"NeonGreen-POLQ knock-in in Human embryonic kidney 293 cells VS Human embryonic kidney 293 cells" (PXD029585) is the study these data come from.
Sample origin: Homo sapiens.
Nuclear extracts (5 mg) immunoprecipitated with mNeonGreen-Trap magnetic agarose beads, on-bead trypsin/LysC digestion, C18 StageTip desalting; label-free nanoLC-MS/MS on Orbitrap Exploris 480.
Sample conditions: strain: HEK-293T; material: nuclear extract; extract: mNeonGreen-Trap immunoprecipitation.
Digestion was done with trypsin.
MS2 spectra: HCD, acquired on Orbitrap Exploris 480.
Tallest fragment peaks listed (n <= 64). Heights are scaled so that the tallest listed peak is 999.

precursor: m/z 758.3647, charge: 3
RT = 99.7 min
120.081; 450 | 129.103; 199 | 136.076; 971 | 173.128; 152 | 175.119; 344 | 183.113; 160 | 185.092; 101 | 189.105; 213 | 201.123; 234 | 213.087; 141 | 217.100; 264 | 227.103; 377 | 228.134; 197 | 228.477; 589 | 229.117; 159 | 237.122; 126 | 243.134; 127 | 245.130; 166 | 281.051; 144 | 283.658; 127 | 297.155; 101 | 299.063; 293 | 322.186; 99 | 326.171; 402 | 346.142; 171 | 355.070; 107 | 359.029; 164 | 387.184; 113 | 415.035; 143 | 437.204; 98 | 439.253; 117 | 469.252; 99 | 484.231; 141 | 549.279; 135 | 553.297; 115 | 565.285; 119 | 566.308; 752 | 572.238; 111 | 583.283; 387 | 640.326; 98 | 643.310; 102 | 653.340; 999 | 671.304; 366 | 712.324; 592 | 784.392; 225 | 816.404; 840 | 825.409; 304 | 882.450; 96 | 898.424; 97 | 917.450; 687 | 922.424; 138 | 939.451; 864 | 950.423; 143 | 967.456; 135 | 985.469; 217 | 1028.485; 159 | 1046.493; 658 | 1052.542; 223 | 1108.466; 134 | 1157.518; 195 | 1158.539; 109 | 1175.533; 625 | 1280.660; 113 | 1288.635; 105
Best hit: LCEPEVLNSLEETYSPFFR
Confidence: very strong
Alternatives: -
Cleavages seen: 16 of 18
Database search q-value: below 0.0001
Species: Homo sapiens
Precursor neutral mass: 2272.072 Da
Peak labels: 120.081 [immonium F] | 136.076 [immonium Y] | 173.128 [SL-28 internal] | 175.119 [y1] | 183.113 [SL-18 internal] | 185.092 [SP internal] | 189.105 [a2] | 201.123 [SL internal] | 217.100 [b2] | 227.103 [EP internal] | 228.134 [LN internal] | 229.117 [EV internal] | 243.134 [LE internal] | 245.130 [PF internal] | 283.658 [y4^2+] | 322.186 [y2] | 326.171 [PEV internal] | 346.142 [b3] | 439.253 [PEVL internal] | 469.252 [y3] | 549.279 [y4-17] | 553.297 [PEVLN internal] | 566.308 [y4] | 572.238 [b5] | 640.326 [PEVLNS internal] | 643.310 [a6] | 653.340 [y5] | 671.304 [b6] | 784.392 [b7] | 816.404 [y6] | 898.424 [b8] | 917.450 [y7] | 967.456 [b9-18] | 985.469 [b9] | 1028.485 [y8-18] | 1046.493 [y8] | 1157.518 [y9-18] | 1175.533 [y9]